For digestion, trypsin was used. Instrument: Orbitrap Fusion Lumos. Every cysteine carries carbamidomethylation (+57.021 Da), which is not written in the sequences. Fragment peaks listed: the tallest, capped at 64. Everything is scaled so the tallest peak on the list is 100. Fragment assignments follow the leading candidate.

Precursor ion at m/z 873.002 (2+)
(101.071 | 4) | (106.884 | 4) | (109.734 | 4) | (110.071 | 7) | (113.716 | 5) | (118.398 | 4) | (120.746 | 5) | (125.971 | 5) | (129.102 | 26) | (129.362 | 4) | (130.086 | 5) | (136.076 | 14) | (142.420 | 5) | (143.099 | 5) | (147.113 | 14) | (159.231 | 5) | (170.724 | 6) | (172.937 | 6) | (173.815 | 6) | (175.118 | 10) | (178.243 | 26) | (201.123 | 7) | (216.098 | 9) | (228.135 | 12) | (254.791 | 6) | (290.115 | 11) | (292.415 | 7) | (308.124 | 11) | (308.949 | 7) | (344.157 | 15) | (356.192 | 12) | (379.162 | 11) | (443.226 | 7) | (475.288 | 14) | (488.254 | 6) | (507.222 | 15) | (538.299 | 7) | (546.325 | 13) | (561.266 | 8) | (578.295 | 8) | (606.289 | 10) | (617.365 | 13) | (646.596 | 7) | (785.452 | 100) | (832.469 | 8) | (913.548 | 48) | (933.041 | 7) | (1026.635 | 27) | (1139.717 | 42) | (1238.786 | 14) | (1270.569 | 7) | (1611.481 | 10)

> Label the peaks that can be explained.
147.113 (y1 +K) | 475.288 (y5) | 546.325 (y6 +A) | 617.365 (y7 +A) | 785.452 (y9 +PA) | 913.548 (y10 +K) | 1026.635 (y11 +L) | 1139.717 (y12 +L) | 1238.786 (y13 +V) | 308.124 (b3 +YSG) | 379.162 (b4 +A) | 507.222 (b5 +Q) | 606.289 (b6 +V) | 129.102 (y1-H2O) | 130.086 (y1-NH3) | 290.115 (b3-H2O) | 578.295 (a6) | 216.098 (int SGA) | 228.135 (int QV) | 344.157 (int SGAQ) | 356.192 (int GAQV) | 101.071 (immonium Q) | 136.076 (immonium Y)

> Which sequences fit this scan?
1. YSGAQVLLKPAAAGTGLK, probability 0.99

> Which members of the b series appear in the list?
b3, b4, b5 and b6.

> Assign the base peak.
The ion at m/z 785.452 is y9, corresponding to the last 9 residues (PAAAGTGLK), charge 1+.

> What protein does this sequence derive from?
Small ribosomal subunit protein uS5 (rpsE, A0A1P8JJQ5), residues 92 to 109.

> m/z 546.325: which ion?
The ion at m/z 546.325 is y6, corresponding to the last 6 residues (AGTGLK), charge 1+.